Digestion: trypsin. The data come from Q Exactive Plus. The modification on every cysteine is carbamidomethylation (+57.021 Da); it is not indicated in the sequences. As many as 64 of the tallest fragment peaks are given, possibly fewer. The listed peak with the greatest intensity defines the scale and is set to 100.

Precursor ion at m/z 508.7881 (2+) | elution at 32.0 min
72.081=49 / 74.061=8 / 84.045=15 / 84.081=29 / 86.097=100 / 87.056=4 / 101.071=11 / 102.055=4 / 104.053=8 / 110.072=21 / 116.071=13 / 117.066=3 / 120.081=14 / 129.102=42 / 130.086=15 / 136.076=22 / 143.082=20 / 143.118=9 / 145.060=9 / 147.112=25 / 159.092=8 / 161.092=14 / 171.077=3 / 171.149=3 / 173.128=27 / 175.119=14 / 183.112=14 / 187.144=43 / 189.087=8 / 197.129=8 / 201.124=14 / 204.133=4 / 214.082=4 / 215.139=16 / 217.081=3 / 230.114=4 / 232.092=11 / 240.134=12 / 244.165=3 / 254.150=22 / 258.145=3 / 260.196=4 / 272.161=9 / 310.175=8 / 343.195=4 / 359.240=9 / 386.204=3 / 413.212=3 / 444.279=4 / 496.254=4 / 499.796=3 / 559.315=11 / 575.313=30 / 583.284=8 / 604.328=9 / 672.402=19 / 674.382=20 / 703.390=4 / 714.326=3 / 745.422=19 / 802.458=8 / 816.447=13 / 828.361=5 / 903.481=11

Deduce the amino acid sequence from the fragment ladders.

The uncharged mass of the precursor at m/z 508.7881 (2+) is 1015.562 Da.

Reading the y ions from the C-terminus, with water plus a proton (19.018) as the start:
y1 175.119: +156.101 = R
y3 359.240: +184.121 = a mass that would fit A + L/I
y5 575.313: +216.073 = a mass that would fit D + T, or E + S
y6 674.382: +99.069 = V
y7 745.422: +71.040 = A
y8 816.447: +71.025 = A
y9 903.481: +87.034 = S
Delta mass, final y ion to intact peptide (MH+): 113.09 = L/I

We read the b series from the N-terminus, starting from a proton (1.007):
b2 201.124: +200.117 = a mass that would fit L/I + S, or T + V
b3 272.161: +71.037 = A
b4 343.195: +71.034 = A

Partial sequence: LSAAV[216.073 Da][184.121 Da]R. Read L as L or I.

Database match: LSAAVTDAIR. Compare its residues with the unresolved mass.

- TD: calculated 216.075, observed 216.073
- AI: calculated 184.121, observed 184.121
Peptide mass: 1015.566 Da (calculated).

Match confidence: high, 99%
Ions assigned: 72.081: imm. V, 74.061: imm. T, 86.097: imm. L/I, 143.082: internal AA, 173.128: a2, 175.119: y1, 183.112: b2-H2O, 189.087: internal TD-CO, 201.124: b2, 217.081: internal TD, 230.114: internal SAA, 244.165: a3, 254.150: b3-H2O, 272.161: b3, 343.195: b4, 359.240: y3, 575.313: y5, 674.382: y6, 745.422: y7, 816.447: y8, 903.481: y9